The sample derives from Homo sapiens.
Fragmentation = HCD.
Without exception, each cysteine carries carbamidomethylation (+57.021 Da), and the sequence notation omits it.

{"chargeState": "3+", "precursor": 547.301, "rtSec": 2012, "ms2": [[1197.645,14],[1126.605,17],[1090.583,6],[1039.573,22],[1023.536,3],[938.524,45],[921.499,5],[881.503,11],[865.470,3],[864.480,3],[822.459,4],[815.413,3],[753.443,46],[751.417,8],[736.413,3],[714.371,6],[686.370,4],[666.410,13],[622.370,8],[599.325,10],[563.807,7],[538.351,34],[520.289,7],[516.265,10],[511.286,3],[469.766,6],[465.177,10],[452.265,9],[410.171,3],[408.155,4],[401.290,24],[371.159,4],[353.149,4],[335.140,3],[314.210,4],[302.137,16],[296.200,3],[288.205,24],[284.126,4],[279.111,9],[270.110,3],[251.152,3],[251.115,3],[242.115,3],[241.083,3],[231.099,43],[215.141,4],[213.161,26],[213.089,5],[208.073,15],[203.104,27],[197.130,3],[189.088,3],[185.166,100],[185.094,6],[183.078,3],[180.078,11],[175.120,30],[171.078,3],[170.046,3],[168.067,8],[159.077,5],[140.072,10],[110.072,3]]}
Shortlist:
- VITEASTGQSQHLIR (confidence 0.99)
Mods: none
Chemical formula: C69H118N22O24
Calculated mass: 1638.8689 Da
Precursor neutral mass: 1638.881 Da
Residues whose order the peaks leave open: V1-I2
What each peak is:
  110.072 immonium H
  159.077 int. AS
  171.078 int. ST-H2O
  175.120 y1
  185.166 a2
  189.088 int. ST
  197.130 int. IT-H2O
  203.104 int. TE-CO
  213.089 int. TE-H2O
  213.161 b2
  215.141 int. IT
  231.099 int. TE
  251.152 int. HL
  284.126 int. TEA-H2O
  288.205 y2
  296.200 b3-H2O
  302.137 int. TEA
  314.210 b3
  401.290 y3
  469.766 y8++
  511.286 y9-H2O++
  520.289 y9++
  538.351 y4
  563.807 y10++
  599.325 y11++
  666.410 y5
  714.371 y13++
  736.413 y6-NH3
  753.443 y6
  864.480 y7-NH3
  881.503 y7
  921.499 y8-NH3
  938.524 y8
  1039.573 y9
  1126.605 y10
  1197.645 y11